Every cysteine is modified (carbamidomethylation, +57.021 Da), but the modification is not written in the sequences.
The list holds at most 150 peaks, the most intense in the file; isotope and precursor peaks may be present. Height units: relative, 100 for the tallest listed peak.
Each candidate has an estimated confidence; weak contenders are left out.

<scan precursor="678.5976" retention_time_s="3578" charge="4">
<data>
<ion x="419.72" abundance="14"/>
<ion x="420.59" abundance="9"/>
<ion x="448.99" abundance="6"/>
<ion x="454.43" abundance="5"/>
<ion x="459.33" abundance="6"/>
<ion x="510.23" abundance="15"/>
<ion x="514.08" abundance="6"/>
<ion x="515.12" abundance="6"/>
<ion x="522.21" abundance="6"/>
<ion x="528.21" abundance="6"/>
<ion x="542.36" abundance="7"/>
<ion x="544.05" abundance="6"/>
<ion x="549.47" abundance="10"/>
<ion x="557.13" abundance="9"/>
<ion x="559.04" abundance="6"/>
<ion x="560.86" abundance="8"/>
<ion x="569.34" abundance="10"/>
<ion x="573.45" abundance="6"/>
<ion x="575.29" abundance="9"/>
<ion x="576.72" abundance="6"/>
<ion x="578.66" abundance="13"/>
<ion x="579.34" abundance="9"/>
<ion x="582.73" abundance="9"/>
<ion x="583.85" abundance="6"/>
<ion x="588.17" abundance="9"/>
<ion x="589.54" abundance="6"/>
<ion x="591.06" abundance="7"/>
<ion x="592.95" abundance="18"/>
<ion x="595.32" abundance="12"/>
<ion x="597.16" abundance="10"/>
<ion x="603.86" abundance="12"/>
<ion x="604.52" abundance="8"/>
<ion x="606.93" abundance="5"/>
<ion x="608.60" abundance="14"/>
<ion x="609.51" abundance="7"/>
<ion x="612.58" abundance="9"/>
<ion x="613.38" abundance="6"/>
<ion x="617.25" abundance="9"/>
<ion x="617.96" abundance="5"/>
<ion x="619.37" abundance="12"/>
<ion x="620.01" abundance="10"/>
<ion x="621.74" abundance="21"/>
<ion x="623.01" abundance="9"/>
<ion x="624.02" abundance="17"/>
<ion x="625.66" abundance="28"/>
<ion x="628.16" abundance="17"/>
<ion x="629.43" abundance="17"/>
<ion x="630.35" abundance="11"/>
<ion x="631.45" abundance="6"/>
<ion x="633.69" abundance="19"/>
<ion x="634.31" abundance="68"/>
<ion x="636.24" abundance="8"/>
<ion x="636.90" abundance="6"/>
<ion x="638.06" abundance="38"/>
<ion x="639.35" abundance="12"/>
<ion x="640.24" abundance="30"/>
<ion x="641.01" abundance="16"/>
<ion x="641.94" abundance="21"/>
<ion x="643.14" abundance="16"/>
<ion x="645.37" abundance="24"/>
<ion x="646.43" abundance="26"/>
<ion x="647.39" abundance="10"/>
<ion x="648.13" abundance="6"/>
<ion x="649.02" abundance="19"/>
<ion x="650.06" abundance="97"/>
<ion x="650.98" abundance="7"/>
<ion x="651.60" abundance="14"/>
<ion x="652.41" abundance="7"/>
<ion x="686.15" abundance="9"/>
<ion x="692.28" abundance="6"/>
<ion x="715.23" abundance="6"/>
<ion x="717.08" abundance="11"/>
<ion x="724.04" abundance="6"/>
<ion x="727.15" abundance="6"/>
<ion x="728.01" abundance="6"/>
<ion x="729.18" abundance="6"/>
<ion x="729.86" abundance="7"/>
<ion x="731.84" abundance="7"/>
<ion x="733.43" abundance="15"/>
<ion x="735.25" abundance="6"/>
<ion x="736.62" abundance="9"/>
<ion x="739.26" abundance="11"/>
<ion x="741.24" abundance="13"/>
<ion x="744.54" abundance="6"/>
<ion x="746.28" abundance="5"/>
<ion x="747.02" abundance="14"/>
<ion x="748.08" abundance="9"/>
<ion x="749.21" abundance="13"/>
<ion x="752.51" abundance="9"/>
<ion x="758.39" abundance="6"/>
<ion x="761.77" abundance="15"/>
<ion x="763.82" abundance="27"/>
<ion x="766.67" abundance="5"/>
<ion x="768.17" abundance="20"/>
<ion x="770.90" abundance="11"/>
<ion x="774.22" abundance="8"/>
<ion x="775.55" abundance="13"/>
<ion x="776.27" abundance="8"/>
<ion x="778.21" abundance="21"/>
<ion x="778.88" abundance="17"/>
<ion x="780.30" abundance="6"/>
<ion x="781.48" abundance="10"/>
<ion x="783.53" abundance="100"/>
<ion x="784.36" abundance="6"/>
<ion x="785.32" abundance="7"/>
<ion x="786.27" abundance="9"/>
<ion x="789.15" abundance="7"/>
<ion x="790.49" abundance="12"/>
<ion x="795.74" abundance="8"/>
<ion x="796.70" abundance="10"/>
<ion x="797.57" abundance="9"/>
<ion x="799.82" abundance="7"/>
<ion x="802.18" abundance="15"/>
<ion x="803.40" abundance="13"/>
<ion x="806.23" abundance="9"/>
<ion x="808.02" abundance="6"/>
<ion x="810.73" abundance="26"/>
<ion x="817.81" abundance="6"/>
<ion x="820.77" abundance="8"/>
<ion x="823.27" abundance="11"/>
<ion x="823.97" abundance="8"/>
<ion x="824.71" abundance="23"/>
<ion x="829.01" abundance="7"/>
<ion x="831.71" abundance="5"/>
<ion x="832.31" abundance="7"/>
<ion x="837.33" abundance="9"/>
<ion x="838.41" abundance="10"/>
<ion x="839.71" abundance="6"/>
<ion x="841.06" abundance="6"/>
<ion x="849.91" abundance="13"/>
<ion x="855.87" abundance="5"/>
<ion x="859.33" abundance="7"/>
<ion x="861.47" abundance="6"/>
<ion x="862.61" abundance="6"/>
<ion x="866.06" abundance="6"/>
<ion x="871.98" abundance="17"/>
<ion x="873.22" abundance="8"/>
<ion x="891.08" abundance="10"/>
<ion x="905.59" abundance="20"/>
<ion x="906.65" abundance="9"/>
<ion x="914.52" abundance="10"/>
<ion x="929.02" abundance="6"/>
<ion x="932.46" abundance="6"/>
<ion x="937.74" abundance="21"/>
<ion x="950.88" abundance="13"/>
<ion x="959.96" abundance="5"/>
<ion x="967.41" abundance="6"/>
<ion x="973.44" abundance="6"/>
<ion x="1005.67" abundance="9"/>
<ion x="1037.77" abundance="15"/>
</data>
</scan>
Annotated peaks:
y4 510.23
y5 638.06
y7 838.41
y8 967.41
b8 914.52
b16^2+ 937.74
b18^2+ 1037.77
b6-17 640.24
Plausible peptides:
- DKGRLSKEEIDRM(ox)VAEAEKYKAE, very strong
Modified residues: oxidation on M13 | Elemental formula: C114H191N33O41S | Calculated mass: 2710.3596 Da | Matched intensity: 8% | Cleavages seen: 5 of 22 | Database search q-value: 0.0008

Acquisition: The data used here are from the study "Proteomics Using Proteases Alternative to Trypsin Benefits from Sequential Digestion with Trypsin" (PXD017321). The origin of the sample is Schizosaccharomyces pombe OY26. Conditions of this sample: strain: oy26; material: whole cell lysate; extract: in-gel digest with AspN. Proteins were proteolysed with Asp-N. For these measurements the instrument was LTQ Orbitrap Elite and fragmentation was done by CID. Fragment masses are of low resolution, good to about 0.5 m/z.